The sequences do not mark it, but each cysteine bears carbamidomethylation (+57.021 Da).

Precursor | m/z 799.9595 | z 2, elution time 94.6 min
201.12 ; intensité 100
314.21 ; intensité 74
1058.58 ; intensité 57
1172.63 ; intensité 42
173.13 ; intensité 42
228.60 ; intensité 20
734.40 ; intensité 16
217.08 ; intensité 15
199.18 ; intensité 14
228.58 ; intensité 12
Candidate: TVLINPNIATVQTSK
Estimated probability: 90%
PTMs: none | Theoretical neutral mass: 1597.9039 Da | Mass error: +0.3 ppm | Matched intensity: 84% | Backbone bonds with an ion: 5 of 14 | Organism: Caenorhabditis elegans | Observed mass: 1597.904 Da
What each peak is:
201.12 ; intensité 100 = b2
314.21 ; intensité 74 = b3
1058.58 ; intensité 57 = y10
1172.63 ; intensité 42 = y11
173.13 ; intensité 42 = a2
228.60 ; intensité 20 = ?
734.40 ; intensité 16 = y7
217.08 ; intensité 15 = ?
199.18 ; intensité 14 = ?
228.58 ; intensité 12 = ?

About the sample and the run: Material from Caenorhabditis elegans was analysed. Recorded for this sample: material: whole animals, neuronal proteins labelled by TurboID; genotype: pkc-1(nj3) loss of function; pan-neuronal TurboID; time: young adult; extract: streptavidin-enriched proteins, total peptides. Enzyme used for proteolysis: trypsin. Setup: Q Exactive HF, HCD.